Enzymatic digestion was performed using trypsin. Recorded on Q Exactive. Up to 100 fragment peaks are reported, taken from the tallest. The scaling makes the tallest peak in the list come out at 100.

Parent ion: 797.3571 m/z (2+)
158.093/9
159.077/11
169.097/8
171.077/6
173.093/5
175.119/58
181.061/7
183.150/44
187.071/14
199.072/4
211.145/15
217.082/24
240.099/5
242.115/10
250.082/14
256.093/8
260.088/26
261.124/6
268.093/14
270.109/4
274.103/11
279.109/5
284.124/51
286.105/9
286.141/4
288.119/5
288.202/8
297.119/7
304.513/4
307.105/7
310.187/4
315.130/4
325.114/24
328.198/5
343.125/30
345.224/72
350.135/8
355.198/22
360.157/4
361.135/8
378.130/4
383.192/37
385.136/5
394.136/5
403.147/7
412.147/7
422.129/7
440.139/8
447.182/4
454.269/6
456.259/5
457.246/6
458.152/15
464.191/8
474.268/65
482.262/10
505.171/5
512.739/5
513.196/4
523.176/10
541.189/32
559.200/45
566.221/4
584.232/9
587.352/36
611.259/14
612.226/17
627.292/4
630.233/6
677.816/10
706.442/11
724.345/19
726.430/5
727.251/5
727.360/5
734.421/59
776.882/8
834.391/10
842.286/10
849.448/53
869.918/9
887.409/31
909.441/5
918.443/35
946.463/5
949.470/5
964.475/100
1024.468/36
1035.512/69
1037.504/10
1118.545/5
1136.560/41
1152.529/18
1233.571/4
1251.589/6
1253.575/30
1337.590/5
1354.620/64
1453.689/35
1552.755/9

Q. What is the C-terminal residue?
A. R, arginine.

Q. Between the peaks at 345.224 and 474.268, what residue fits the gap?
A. The residue mass of glutamate (E) is 129.043, which matches the gap of 129.044.

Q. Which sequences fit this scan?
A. (pyro)-QSSGDTADDFIEGLR (prob. 99%)

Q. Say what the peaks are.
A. 175.119 [y(1) +R] | 288.202 [y(2) +L] | 345.224 [y(3) +G] | 474.268 [y(4) +E] | 587.352 [y(5) +I] | 734.421 [y(6) +F] | 849.448 [y(7) +D] | 964.475 [y(8) +D] | 1035.512 [y(9) +A] | 1136.560 [y(10) +T] | 1251.589 [y(11) +D] | 199.072 [b(2) +(pyro)-QS] | 286.105 [b(3) +S] | 343.125 [b(4) +G] | 458.152 [b(5) +D] | 559.200 [b(6) +T] | 630.233 [b(7) +A] | 158.093 [y(1)-NH3] | 328.198 [y(3)-NH3] | 456.259 [y(4)-H2O] | 457.246 [y(4)-NH3] | 946.463 [y(8)-H2O] | 1118.545 [y(10)-H2O] | 1233.571 [y(11)-H2O] | 181.061 [b(2)-H2O] | 268.093 [b(3)-H2O] | 325.114 [b(4)-H2O] | 440.139 [b(5)-H2O] | 541.189 [b(6)-H2O] | 612.226 [b(7)-H2O] | 727.251 [b(8)-H2O] | 842.286 [b(9)-H2O] | 171.077 [a(2)] | 315.130 [a(4)] | 159.077 [int AD-CO] | 173.093 [int TA] | 187.071 [int AD] | 217.082 [int DT] | 256.093 [int GDT-H2O] | 260.088 [int SGD] | 270.109 [int DTA-H2O] | 274.103 [int GDT] | 288.119 [int DTA] | 361.135 [int SGDT] | 378.130 [int DDF] | 403.147 [int DTAD]

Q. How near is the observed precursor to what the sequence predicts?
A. That is an error of +2.6 ppm, since the calculated m/z is 797.3550.

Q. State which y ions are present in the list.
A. y1, y2, y3, y4, y5, y6, y7, y8, y9, y10 and y11.

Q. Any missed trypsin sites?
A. It has none.